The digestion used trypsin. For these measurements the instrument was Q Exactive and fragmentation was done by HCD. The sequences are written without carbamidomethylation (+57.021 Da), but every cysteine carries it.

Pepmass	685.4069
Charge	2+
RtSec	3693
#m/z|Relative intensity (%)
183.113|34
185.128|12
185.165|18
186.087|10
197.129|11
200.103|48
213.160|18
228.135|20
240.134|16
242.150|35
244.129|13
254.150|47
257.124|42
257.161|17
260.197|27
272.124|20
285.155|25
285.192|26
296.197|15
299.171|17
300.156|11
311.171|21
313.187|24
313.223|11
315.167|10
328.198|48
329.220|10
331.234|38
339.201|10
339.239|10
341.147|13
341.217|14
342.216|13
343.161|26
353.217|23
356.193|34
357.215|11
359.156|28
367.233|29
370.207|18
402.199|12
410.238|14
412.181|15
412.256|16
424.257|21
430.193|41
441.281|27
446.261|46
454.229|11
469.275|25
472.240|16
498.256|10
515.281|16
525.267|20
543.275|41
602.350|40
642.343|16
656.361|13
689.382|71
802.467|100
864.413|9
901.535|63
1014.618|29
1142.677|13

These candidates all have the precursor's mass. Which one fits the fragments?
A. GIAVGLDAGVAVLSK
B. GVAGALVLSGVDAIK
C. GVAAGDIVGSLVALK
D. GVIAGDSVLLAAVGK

GVAGALVLSGVDAIK, candidate B. Number of matched b and y ions: 2 for A, 13 for B, 7 for C and 1 for D.

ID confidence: confident, 99%
Explained peaks: 200.10 (int AGA), 228.14 (b3), 242.15 (int GAL), 244.13 (int SGV), 257.16 (a4), 260.20 (y2), 272.12 (int GVD), 285.16 (b4), 299.17 (int VAGA), 300.16 (int DAI), 313.19 (int AGAL), 313.22 (y3-H2O), 328.20 (a5), 331.23 (y3), 341.22 (int GALV), 343.16 (int GVDA), 356.19 (b5), 357.22 (int VLSG), 359.16 (int SGVD), 441.28 (a6), 446.26 (y4), 469.28 (b6), 602.35 (y6), 689.38 (y7), 802.47 (y8), 901.54 (y9), 1014.62 (y10), 1142.68 (y12)